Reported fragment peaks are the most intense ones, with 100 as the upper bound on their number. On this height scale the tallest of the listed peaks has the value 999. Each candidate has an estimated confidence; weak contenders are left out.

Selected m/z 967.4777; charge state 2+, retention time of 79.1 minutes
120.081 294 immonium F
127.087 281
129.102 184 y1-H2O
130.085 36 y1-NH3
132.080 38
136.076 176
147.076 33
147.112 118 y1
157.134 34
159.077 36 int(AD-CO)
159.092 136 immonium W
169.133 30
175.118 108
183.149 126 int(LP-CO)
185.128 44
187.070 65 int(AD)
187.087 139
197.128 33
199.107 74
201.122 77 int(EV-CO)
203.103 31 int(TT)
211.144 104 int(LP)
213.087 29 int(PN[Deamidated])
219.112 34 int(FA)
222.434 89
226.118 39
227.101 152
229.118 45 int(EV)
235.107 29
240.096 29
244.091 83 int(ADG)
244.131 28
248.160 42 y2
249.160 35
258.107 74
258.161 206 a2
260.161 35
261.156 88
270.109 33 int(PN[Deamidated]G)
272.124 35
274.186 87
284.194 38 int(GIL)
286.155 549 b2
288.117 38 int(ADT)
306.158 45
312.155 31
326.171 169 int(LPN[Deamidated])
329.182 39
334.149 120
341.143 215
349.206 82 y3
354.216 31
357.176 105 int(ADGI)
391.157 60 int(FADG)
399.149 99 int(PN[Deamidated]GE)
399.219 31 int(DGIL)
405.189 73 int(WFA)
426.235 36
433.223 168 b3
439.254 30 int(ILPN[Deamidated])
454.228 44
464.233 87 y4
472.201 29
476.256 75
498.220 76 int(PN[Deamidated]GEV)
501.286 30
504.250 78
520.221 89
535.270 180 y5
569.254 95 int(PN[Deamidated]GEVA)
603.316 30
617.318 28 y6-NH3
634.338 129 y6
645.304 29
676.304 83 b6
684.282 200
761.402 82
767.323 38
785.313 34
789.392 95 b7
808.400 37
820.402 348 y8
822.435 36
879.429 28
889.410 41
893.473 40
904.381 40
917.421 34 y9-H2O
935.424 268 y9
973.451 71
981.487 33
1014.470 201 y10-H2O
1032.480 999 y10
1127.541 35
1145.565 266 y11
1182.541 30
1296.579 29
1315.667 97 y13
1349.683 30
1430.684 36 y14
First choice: VWFADGILPN[Deamidated]GEVADTTK 0.99
Elemental formula: C88H132N20O29
Theoretical neutral mass: 1932.9469 Da
Mass error: -3.1 ppm
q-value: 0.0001
Taxon: Mus musculus
Observed mass: 1932.941 Da
Order taken from the database: V1-W2, G11-E12

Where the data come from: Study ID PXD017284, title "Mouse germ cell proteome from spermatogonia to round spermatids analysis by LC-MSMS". Organism: Mus musculus. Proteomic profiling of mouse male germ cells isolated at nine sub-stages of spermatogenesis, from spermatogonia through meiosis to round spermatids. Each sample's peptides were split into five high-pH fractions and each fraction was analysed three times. Experimental condition: material: male germ cells; fraction: fraction 2. The protease here was trypsin. The instrument in this experiment was Q Exactive HF; ions were fragmented by HCD.